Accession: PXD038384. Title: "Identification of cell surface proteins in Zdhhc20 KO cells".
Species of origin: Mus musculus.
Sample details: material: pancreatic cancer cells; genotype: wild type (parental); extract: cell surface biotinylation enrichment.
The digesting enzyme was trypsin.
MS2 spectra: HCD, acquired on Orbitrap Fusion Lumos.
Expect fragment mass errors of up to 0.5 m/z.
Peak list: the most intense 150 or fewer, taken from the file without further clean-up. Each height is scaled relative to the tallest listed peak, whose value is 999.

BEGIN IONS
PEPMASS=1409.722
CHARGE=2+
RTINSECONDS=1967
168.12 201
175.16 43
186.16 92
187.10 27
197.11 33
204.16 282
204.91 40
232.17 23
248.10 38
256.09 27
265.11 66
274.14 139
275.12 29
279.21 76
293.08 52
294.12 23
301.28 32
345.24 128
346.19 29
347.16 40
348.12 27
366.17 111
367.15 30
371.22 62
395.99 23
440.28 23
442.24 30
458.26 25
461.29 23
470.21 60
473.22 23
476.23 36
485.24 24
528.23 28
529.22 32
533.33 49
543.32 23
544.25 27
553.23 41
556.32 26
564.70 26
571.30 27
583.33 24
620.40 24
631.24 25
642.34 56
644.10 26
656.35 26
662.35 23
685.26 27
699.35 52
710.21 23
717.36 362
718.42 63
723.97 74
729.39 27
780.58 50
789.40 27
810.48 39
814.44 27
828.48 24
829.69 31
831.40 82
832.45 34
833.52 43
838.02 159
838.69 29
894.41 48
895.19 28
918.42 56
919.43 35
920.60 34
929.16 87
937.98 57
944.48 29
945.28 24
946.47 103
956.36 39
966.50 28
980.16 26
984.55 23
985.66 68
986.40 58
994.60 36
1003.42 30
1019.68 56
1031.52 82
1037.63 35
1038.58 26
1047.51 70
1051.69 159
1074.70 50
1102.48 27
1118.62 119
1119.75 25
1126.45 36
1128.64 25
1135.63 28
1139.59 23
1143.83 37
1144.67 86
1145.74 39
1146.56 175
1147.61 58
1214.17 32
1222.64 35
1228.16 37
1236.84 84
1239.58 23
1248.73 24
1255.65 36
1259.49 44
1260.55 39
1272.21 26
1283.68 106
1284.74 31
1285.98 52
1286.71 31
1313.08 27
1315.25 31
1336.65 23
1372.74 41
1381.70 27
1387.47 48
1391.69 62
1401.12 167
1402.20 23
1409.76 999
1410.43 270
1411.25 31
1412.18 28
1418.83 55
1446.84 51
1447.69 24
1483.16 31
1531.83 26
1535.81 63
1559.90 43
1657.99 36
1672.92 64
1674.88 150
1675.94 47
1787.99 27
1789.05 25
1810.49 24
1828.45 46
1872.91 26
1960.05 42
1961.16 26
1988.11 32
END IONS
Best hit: RNMAASTTITVHYLDLSLNPSGEVTK
Confidence: 99%
Close rivals: none close
Theoretical neutral mass: 2817.4331 Da
Matched intensity: 39%
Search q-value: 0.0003
Protein: CD166 antigen (Alcam, Q61490)
Residues: 319-344
Annotated peaks: 248.10 (y_2) | 347.16 (y_3) | 458.26 (y_4-H2O) | 473.22 (b_4) | 476.23 (y_4) | 533.33 (y_5) | 544.25 (b_5) | 620.40 (y_6) | 631.24 (b_6) | 699.35 (y_7-H2O) | 717.36 (y_7) | 718.42 (y_7 13C) | 723.97 (b_13++) | 780.58 (b_14++) | 814.44 (y_8-NH3) | 831.40 (y_8) | 832.45 (y_8 13C) | 833.52 (b_8) | 838.02 (b_15++) | 894.41 (b_16++) | 918.42 (a_9) | 937.98 (b_17++) | 944.48 (y_9) | 946.47 (b_9) | 984.55 (y_18-H2O++) | 1031.52 (y_10) | 1047.51 (b_10) | 1051.69 (b_19++) | 1118.62 (a_11) | 1128.64 (b_11-H2O) | 1144.67 (y_11) | 1145.74 (y_11 13C) | 1146.56 (b_11) | 1147.61 (b_11 13C) | 1255.65 (a_12) | 1259.49 (y_12) | 1260.55 (y_12 13C) | 1283.68 (b_12) | 1284.74 (b_12 13C) | 1372.74 (y_13) | 1401.12 (p-H2O++) | 1446.84 (b_13) | 1447.69 (b_13 13C) | 1531.83 (a_14) | 1535.81 (y_14) | 1559.90 (b_14) | 1672.92 (y_15) | 1674.88 (b_15) | 1675.94 (b_15 13C) | 1787.99 (b_16) | 1789.05 (b_16 13C) | 1872.91 (y_17) | 1960.05 (a_18) | 1988.11 (b_18)